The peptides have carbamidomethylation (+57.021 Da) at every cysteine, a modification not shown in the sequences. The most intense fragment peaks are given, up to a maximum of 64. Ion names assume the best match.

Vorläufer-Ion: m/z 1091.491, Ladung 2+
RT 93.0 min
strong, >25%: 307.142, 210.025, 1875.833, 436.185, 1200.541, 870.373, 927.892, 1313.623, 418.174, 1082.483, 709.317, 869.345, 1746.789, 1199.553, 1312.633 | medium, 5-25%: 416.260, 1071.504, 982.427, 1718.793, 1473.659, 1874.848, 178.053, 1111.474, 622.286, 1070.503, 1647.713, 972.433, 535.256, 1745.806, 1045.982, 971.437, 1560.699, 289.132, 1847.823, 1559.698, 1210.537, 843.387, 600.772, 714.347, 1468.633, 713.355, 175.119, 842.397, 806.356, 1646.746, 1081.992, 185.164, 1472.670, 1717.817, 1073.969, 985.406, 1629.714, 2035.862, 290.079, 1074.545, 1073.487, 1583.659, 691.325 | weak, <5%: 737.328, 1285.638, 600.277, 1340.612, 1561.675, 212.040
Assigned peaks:
307.142,y2+
436.185,y3+
535.256,y4+
622.286,y5+
709.317,y6+
869.345,y7+
982.427,y8+
1111.474,y9+
1210.537,y10+
1468.633,y12+
1583.659,y13+
870.373,y14++
927.892,y15++
985.406,y16++
714.347,b6+
843.387,b7+
972.433,b8+
1071.504,b9+
1200.541,b10+
600.772,b10++
1313.623,b11+
1473.659,b12+
737.328,b12++
1560.699,b13+
1647.713,b14+
1746.789,b15+
1875.833,b16+
2035.862,b17+
289.132,y2-H2O+
418.174,y3-H2O+
1629.714,b14-H2O+
185.164,a2+
1718.793,a15+
1847.823,a16+
1082.483,parent-H2O++
290.079,int. EC
Assignment: VLN(+0.98)DRDEEVELCSSVECK, 0.99
Modified residues: deamidation on N3; Theoretical neutral mass: 2180.9566 Da; Backbone bonds with an ion: 16 of 17; Measured neutral mass: 2180.967 Da; Residues the ladder does not order: V1-L2

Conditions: Species listed for the study: Homo sapiens and Mus musculus. The digest was prepared with trypsin. Instrument of acquisition: Q Exactive.